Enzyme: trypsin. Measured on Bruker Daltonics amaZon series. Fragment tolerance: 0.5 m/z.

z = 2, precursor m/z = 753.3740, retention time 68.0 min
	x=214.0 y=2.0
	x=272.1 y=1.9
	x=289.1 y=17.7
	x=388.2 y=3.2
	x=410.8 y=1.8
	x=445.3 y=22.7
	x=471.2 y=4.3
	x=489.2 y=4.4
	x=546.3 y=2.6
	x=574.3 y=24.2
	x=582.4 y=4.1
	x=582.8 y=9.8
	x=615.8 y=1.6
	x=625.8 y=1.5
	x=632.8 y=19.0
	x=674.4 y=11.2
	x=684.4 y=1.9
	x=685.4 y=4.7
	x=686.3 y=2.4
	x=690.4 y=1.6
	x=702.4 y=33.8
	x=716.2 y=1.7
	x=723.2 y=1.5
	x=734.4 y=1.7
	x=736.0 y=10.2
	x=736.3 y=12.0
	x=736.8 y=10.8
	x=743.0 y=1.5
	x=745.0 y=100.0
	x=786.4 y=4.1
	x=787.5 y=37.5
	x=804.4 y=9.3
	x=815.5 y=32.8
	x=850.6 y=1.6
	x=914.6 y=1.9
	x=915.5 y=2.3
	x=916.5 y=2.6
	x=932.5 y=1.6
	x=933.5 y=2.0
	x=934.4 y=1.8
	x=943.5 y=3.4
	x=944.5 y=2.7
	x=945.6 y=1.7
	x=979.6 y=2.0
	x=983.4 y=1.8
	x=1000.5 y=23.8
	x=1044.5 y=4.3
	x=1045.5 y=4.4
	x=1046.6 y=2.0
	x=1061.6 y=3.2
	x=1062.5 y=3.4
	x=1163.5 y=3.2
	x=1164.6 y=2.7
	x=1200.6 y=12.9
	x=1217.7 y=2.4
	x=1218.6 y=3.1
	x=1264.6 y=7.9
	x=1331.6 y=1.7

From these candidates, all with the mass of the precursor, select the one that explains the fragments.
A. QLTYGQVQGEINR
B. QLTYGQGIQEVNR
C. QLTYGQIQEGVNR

C
Matching the b and y ions to the spectrum gives 11 for A, 11 for B and 17 for C.

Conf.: firm, 99%
Explained peaks: y2 = 289.1 | y3 = 388.2 | y4 = 445.3 | y5 = 574.3 | y6 = 702.4 | y7 = 815.5 | y8 = 943.5 | y9 = 1000.5 | y10 = 1163.5 | y10++ = 582.8 | y11 = 1264.6 | y11++ = 632.8 | b7 = 804.4 | b8 = 932.5 | b9 = 1061.6 | b11 = 1217.7 | y6-H2O = 684.4 | y6-NH3 = 685.4 | b4-NH3 = 489.2 | b5-NH3 = 546.3 | b6-NH3 = 674.4 | b7-H2O = 786.4 | b7-NH3 = 787.5 | b8-NH3 = 915.5 | b9-NH3 = 1044.5 | b11-NH3 = 1200.6 | y6-NH3 isotope = 686.3 | y10 isotope = 1164.6